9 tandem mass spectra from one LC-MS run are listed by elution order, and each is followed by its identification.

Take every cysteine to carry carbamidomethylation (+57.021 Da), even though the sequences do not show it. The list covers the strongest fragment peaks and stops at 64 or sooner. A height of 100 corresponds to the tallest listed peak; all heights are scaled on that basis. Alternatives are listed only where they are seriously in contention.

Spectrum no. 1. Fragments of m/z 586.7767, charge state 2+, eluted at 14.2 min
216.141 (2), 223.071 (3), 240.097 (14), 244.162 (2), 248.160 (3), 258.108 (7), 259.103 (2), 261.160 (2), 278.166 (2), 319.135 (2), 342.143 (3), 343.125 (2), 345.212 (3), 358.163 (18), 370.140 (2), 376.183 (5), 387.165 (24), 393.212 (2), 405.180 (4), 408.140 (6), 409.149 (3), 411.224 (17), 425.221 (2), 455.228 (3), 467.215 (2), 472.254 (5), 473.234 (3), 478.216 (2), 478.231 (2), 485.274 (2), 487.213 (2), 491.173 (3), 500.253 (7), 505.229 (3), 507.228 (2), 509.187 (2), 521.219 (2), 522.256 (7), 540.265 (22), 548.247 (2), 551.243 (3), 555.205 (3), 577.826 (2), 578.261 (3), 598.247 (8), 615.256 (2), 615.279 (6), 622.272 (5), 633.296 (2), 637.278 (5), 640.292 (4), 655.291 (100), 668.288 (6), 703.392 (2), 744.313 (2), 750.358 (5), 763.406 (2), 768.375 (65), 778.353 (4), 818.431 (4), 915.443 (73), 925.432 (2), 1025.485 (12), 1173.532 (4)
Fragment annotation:
248.160 → y2 +TK
411.224 → y3 +Y
540.265 → y4 +E
655.291 → y5 +D
768.375 → y6 +L
915.443 → y7 +F
522.256 → y8++ +Q
258.108 → b2 +EQ
405.180 → b3 +F
393.212 → y3-H2O
637.278 → y5-H2O
750.358 → y6-H2O
376.183 → y6-NH3++
1025.485 → y8-H2O
240.097 → b2-H2O
387.165 → b3-H2O
500.253 → b4-H2O
615.279 → b5-H2O
744.313 → b6-H2O
578.261 → precursor-NH3++
261.160 → FL internal
358.163 → LDE internal
408.140 → DEY internal
505.229 → FLDE internal
509.187 → DEYT internal
521.219 → LDEY internal
Top candidate: EQFLDEYTK [99%]
Molecular formula: C53H77N11O19 | Bond coverage: 7 of 8 | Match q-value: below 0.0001 | Species: Saccharomyces cerevisiae | Measured neutral mass: 1171.539 Da | Stretches of unproven order: T8-K9

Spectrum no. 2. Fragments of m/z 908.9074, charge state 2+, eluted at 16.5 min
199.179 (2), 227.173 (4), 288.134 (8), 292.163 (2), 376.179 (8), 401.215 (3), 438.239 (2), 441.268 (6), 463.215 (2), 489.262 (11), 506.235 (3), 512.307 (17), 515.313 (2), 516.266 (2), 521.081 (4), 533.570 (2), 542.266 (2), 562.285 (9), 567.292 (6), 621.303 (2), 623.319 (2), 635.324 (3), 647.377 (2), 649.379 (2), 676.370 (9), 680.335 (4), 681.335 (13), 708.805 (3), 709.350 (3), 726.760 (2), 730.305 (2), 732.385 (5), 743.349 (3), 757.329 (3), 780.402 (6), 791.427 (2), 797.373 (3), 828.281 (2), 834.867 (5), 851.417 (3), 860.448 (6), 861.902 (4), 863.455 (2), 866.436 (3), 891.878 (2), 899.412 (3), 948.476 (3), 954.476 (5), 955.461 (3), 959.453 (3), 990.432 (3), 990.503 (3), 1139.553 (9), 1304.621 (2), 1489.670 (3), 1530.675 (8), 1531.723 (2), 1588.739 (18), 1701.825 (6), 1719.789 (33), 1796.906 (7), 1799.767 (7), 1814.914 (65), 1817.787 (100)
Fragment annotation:
376.179 → y3 +NDK
489.262 → y4 +I
709.350 → y6 +GY
959.453 → y8 +YS
708.805 → y12++
288.134 → b2 +TW
401.215 → b3 +L
743.349 → b6 +NNN
Top candidate: TWLNNNDYSGYINDK [90%]
Molecular formula: C80H113N21O28 | Bond coverage: 7 of 14 | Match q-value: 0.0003 | Species: Saccharomyces cerevisiae | Measured neutral mass: 1815.800 Da | Stretches of unproven order: T1-W2, Y8-S9, G10-Y11, N13-K15

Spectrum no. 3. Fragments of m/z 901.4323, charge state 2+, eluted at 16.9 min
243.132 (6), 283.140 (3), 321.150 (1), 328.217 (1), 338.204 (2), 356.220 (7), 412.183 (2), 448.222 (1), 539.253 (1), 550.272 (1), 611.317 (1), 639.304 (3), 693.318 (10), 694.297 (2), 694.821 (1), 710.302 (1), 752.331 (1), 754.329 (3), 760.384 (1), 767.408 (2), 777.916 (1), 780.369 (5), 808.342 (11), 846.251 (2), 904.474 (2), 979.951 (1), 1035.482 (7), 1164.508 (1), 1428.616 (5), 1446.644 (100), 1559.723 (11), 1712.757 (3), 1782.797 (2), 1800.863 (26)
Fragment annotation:
693.318 → y5
808.342 → y6 +D
1035.482 → y8 +NI
1164.508 → y9 +E
1446.644 → y12 +PNA
1559.723 → y13 +I
780.369 → y13++
243.132 → b2 +EL
356.220 → b3 +I
1428.616 → y12-H2O
338.204 → b3-H2O
328.217 → a3
283.140 → PNA internal
412.183 → PNAE internal
639.304 → PNAENI internal
Top candidate: ELIPNAENIDPEYER [90%]
Molecular formula: C78H120N20O29 | Bond coverage: 6 of 14 | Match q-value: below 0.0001 | Species: Saccharomyces cerevisiae | Measured neutral mass: 1800.850 Da | Stretches of unproven order: E1-L2, P4-A6, N8-I9, P11-R15

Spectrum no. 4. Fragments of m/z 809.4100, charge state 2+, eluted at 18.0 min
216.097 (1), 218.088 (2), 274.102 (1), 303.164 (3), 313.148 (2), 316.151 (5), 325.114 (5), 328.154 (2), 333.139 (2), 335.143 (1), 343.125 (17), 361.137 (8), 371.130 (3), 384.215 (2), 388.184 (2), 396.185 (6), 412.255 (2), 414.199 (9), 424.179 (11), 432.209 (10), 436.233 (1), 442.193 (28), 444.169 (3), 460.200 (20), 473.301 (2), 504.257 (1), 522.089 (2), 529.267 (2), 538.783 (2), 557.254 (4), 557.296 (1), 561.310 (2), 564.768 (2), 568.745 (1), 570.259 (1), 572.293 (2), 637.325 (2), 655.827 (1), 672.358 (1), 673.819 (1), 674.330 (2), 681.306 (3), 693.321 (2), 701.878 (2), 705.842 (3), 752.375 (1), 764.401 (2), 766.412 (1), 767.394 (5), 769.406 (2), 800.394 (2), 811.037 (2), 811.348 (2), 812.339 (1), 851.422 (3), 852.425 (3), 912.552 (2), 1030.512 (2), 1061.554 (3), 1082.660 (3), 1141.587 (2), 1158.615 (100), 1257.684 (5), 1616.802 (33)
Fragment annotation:
764.401 → y6
851.422 → y7 +S
1061.554 → y9 +PI
1158.615 → y10 +P
1257.684 → y11 +V
274.102 → b3 +ESG
361.137 → b4 +S
460.200 → b5 +V
557.254 → b6 +P
767.394 → b8 +PI
1141.587 → y10-NH3
343.125 → b4-H2O
442.193 → b5-H2O
333.139 → a4
432.209 → a5
800.394 → precursor-H2O++
216.097 → SQ internal
637.325 → PPISQN internal
Top candidate: ESGSVPPISQNLFDK [90%]
Molecular formula: C71H112N18O25 | Bond coverage: 6 of 14 | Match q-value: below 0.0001 | Species: Saccharomyces cerevisiae | Measured neutral mass: 1616.805 Da | Stretches of unproven order: E1-G3, P7-I8, Q10-K15

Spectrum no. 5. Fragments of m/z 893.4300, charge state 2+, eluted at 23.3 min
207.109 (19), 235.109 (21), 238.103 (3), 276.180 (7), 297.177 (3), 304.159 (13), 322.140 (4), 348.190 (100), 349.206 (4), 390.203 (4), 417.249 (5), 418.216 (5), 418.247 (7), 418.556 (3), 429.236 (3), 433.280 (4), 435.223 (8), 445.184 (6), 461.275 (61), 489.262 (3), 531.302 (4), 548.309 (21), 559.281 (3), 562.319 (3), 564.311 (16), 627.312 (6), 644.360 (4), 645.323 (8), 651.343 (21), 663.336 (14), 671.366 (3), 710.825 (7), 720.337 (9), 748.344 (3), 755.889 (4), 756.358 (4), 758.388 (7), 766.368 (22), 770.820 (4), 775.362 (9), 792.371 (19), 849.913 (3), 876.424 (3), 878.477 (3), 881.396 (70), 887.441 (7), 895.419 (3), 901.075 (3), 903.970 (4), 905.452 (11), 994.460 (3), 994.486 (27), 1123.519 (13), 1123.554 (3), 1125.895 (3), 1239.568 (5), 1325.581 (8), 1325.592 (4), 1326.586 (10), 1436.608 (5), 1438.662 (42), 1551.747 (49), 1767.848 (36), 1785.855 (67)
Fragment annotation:
304.159 → y2 +ER
417.249 → y3 +I
564.311 → y4 +F
651.343 → y5 +S
766.368 → y6 +D
881.396 → y7 +D
994.486 → y8 +I
1123.519 → y9 +E
1325.581 → y11 +SD
1438.662 → y12 +L
1551.747 → y13 +L
849.913 → y14++ +F
235.109 → b2 +SF
348.190 → b3 +L
461.275 → b4 +L
548.309 → b5 +S
663.336 → b6 +D
792.371 → b7 +E
905.452 → b8 +I
710.825 → y12-H2O++
645.323 → b6-H2O
887.441 → b8-H2O
207.109 → a2
433.280 → a4
1785.855 → precursor
390.203 → FIE internal
1326.586 → y11 iso1
Top candidate: SFLLSDEIDDSFIER [99%]
Molecular formula: C79H120N18O29 | Bond coverage: 13 of 14 | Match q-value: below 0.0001 | Species: Saccharomyces cerevisiae | Measured neutral mass: 1784.845 Da | Stretches of unproven order: E14-R15

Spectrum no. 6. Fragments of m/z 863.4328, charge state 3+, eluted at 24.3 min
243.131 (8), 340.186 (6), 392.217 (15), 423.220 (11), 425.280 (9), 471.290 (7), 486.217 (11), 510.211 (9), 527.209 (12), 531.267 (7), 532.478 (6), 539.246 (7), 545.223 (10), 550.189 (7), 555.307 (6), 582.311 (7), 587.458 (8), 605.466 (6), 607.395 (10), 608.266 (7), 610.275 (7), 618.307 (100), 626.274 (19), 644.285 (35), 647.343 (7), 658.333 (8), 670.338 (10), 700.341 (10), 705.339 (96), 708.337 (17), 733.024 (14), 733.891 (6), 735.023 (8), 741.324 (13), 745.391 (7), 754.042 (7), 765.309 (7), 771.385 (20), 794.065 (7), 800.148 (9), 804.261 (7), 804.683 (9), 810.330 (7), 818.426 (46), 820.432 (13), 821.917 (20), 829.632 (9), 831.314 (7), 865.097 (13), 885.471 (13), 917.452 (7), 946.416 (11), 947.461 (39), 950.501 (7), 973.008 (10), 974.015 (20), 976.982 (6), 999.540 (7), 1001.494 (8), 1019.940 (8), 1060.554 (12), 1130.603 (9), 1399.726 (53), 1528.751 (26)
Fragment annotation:
392.217 → y4
618.307 → y6 +PE
705.339 → y7 +S
818.426 → y8 +L
947.461 → y9 +E
1060.554 → y10 +L
1399.726 → y13 +PEL
973.008 → y18++
486.217 → b5
644.285 → b7 +SA
1001.494 → b10 +PLF
1528.751 → b15
626.274 → b7-H2O
243.131 → EL internal
340.186 → PEL internal
582.311 → PELLE internal
Top candidate: VDVGDSAPLFTSPELLELSPEGSTK [90%]
Molecular formula: C114H182N26O42 | Bond coverage: 10 of 24 | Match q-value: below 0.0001 | Species: Saccharomyces cerevisiae | Measured neutral mass: 2587.277 Da | Stretches of unproven order: V1-D5, S6-A7, P8-F10, T11-S12, P13-L15, P20-E21, G22-K25

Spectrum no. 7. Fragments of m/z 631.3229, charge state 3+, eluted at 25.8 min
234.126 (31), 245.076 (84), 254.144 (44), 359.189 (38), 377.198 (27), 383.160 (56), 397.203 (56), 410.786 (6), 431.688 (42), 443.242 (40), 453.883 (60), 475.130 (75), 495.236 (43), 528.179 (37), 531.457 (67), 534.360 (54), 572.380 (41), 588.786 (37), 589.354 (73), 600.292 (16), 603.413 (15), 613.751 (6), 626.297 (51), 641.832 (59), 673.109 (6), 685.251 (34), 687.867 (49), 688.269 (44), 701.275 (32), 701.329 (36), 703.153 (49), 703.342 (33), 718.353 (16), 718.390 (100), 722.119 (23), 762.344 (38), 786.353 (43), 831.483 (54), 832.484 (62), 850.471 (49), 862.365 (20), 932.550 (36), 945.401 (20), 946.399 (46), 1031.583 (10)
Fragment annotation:
377.198 → y3 +ETK
589.354 → y5 +VI
718.390 → y6 +E
831.483 → y7 +I
1031.583 → y9 +TV
359.189 → y3-H2O
Top candidate: LMDEDSVATVIEVIETK [90%]
Molecular formula: C81H138N18O31S | Bond coverage: 5 of 16 | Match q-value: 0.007 | Species: Saccharomyces cerevisiae | Measured neutral mass: 1890.947 Da | Stretches of unproven order: L1-A8, T9-V10, V13-I14, E15-K17

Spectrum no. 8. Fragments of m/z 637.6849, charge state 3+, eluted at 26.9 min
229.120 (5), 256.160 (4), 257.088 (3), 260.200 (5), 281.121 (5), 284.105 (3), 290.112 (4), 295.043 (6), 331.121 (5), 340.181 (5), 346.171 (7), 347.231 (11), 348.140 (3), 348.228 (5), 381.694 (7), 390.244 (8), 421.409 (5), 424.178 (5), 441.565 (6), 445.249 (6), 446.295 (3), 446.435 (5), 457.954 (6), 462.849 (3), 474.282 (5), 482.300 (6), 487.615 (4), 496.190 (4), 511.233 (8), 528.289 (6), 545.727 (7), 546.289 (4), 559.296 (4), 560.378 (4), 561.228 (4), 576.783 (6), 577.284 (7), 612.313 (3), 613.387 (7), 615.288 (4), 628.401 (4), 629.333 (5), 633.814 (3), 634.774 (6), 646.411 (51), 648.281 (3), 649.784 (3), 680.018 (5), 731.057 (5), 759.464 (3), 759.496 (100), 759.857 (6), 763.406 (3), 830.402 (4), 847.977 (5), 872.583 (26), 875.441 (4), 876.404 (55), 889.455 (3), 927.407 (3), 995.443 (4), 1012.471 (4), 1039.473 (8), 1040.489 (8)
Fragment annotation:
260.200 → y2 +IK
347.231 → y3 +S
446.295 → y4 +V
646.411 → y6 +SL
759.496 → y7 +L
872.583 → y8 +I
445.249 → b4
546.289 → b5 +T
876.404 → b9
1039.473 → b10 +Y
628.401 → y6-H2O
847.977 → y16-H2O++
528.289 → b5-H2O
629.333 → b6-H2O
Top candidate: TPVFTTGGDYILSLVSIK [99%]
Molecular formula: C89H143N19O27 | Bond coverage: 9 of 17 | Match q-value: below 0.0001 | Species: Saccharomyces cerevisiae | Measured neutral mass: 1910.033 Da | Stretches of unproven order: T1-F4, T6-D9, S13-L14, I17-K18

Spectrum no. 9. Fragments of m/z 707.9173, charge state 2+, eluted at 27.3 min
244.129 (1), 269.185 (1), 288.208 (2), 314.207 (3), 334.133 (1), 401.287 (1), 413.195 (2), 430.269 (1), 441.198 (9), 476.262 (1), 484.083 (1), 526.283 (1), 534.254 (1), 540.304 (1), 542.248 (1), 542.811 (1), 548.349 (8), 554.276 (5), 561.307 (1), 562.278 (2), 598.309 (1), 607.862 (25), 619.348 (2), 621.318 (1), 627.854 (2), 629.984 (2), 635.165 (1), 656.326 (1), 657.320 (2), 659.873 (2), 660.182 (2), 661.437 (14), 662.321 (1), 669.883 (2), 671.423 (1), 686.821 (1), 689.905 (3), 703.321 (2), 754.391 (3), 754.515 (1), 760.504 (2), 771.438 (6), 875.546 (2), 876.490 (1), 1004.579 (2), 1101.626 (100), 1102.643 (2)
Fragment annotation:
288.208 → y2 +IR
401.287 → y3 +L
548.349 → y4 +F
661.437 → y5 +I
760.504 → y6 +V
875.546 → y7 +D
1004.579 → y8 +E
1101.626 → y9 +P
607.862 → y10++ +L
314.207 → b3 +SIL
540.304 → b5 +PE
754.391 → b7 +DV
542.811 → y9-NH3++
441.198 → PEDV internal
Top candidate: SILPEDVIFLIR [99%]
Molecular formula: C67H111N15O18 | Bond coverage: 9 of 11 | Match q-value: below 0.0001 | Species: Saccharomyces cerevisiae | Measured neutral mass: 1413.820 Da | Stretches of unproven order: S1-I2, I11-R12

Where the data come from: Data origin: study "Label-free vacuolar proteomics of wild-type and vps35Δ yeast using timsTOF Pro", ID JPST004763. Sample from Saccharomyces cerevisiae. Sample conditions: strain: BY4741; material: isolated vacuoles; genotype: vps35 deletion; time: stationary phase. Protease used: trypsin. MS/MS acquired on timsTOF Pro.